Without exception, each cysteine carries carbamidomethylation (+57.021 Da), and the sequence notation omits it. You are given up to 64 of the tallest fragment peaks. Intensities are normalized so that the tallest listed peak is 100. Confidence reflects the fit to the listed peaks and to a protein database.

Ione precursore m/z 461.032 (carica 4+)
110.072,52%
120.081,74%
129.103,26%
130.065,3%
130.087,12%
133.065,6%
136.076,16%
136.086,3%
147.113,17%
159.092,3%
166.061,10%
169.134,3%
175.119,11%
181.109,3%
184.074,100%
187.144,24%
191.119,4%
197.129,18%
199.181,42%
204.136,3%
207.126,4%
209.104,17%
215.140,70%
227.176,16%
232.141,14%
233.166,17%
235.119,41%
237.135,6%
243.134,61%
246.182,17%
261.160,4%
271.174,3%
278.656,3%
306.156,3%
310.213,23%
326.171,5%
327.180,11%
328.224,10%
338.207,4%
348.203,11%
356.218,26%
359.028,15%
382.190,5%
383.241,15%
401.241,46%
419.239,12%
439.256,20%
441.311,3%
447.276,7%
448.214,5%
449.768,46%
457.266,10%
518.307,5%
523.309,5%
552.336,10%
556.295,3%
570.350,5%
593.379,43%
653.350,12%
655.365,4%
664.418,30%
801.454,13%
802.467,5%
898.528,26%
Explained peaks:
mz,ion
147.11,y1
246.18,y2
383.24,y3
593.38,y5
664.42,y6
401.24,y7^2
898.53,y8
449.77,y8^2
243.13,b2
356.22,b3
570.35,b5
129.10,y1-18
130.09,y1-17
338.21,b3-18
552.34,b5-18
215.14,a2
328.22,a3
181.11,int(HA-28)
199.18,int(LL-28)
207.13,int(PH-28)
209.10,int(HA)
227.18,int(LL)
233.17,int(IF-28)
235.12,int(PH)
237.14,int(HV)
261.16,int(IF)
306.16,int(PHA)
348.20,int(PLH)
382.19,int(FPH)
419.24,int(HAPL)
441.31,int(LLTL)
447.28,int(PLHV)
457.27,int(ELLT)
653.35,int(PHAPLH)
110.07,H immonium
120.08,F immonium
Putative peptide: LELLTLIFPHAPLHVK
P(correct): 98%
Modifications: none
Chemical formula: C90H145N21O20
Calculated monoisotopic mass: 1840.0975 Da
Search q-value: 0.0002
From protein: AP-3 adaptor complex subunit beta (NCU06569, Q7S9G9)
Residues: 386-401
Protein's organism: Neurospora crassa
Measured neutral mass: 1840.099 Da
Residues the ladder does not order: L1-E2, L4-T5, L6-F8, P12-L13

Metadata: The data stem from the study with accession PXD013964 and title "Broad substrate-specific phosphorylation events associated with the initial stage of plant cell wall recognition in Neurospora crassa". In terms of species, the sample is from Neurospora crassa. The protease used was trypsin. Instrument used: Q Exactive.